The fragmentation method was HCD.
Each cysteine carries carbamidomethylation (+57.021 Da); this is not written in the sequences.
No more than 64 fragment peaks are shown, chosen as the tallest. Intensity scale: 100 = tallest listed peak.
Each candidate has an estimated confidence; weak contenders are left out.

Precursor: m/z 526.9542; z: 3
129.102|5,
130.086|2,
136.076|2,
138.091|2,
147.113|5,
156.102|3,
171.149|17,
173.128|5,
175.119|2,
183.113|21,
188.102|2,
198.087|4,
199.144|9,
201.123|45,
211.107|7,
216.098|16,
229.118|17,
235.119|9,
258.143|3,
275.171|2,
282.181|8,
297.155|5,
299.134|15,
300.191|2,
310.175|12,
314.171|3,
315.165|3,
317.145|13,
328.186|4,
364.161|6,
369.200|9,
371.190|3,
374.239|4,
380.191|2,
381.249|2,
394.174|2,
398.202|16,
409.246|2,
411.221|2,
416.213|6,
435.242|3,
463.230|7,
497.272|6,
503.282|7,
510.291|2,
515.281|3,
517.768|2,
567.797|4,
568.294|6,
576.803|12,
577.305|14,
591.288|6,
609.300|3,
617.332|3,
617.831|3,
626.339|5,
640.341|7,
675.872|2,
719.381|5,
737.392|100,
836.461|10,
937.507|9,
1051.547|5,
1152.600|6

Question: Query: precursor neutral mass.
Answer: The m/z less the proton mass (1.00728), all multiplied by 3, is 1577.841 Da.

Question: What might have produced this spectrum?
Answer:
  EVVVTNTVPHEVQK, 0.99

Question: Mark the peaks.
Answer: 147.113 y1, 275.171 y2, 138.091 y2^2, 374.239 y3, 503.282 y4, 640.341 y5, 737.392 y6, 369.200 y6^2, 836.461 y7, 937.507 y8, 1051.547 y9, 1152.600 y10, 576.803 y10^2, 626.339 y11^2, 675.872 y12^2, 229.118 b2, 328.186 b3, 129.102 y1-H2O, 130.086 y1-NH3, 258.143 y2-NH3, 719.381 y6-H2O, 517.768 y9-NH3^2, 567.797 y10-H2O^2, 568.294 y10-NH3^2, 617.332 y11-H2O^2, 211.107 b2-H2O, 310.175 b3-H2O, 409.246 b4-H2O, 510.291 b5-H2O, 201.123 a2, 300.191 a3, 171.149 int VV-CO, 188.102 int TN-CO, 198.087 int TN-H2O, 199.144 int VV, 216.098 int TN, 235.119 int PH, 297.155 int VTN-H2O, 299.134 int TNT-H2O, 315.165 int VTN, 317.145 int TNT, 364.161 int PHE, 416.213 int VTNT, 463.230 int VPHE, 591.288 int PHEVQ, 577.305 y10^2+i, 617.831 y11-H2O^2+i

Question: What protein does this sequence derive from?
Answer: Phosphoribosyl pyrophosphate synthase-associated protein 1 (PRPSAP1, Q14558), residues 304 to 317.